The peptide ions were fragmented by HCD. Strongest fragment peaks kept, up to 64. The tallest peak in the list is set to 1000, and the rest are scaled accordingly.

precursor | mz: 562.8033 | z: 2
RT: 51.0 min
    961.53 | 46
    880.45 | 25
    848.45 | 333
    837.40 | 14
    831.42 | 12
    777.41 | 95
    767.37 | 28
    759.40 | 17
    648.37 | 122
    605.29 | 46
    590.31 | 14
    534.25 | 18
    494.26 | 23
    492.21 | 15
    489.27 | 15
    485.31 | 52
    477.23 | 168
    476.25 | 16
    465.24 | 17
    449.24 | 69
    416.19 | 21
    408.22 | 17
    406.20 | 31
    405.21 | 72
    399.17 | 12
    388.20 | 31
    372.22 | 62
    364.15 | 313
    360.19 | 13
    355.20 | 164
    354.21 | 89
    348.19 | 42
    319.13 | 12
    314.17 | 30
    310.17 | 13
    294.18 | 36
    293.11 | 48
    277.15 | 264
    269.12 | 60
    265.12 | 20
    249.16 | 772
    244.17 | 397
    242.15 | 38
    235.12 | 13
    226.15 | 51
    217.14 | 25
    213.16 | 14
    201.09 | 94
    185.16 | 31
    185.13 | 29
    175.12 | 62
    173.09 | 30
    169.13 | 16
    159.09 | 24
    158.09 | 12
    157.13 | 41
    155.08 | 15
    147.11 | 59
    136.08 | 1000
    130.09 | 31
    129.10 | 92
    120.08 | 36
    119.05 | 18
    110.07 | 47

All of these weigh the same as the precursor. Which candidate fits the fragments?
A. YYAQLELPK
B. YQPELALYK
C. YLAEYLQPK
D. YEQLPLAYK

The answer is YLAEYLQPK, option C. Matched b and y ions by option: 3 for A, 3 for B, 11 for C and 5 for D.

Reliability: 0.99
Peak assignments:
mz,ion
136.08,Y immonium
249.16,a2
244.17,y2
848.45,y7
364.15,internal AEY
277.15,b2
477.23,b4
355.20,y3-NH3
648.37,y5
777.41,y6
201.09,internal AE
129.10,y1-H2O
354.21,y3-H2O
405.21,internal YLQ
449.24,a4
372.22,y3
147.11,y1
485.31,y4
226.15,y2-H2O
293.11,internal EY
961.53,y8
348.19,b3
157.13,internal LA-CO
242.15,internal LQ
130.09,y1-NH3
406.20,internal EYL
173.09,internal AE-CO
314.17,internal LAE
185.13,internal LA
265.12,internal EY-CO
534.25,internal EYLQ
759.40,y6-H2O
831.42,y7-NH3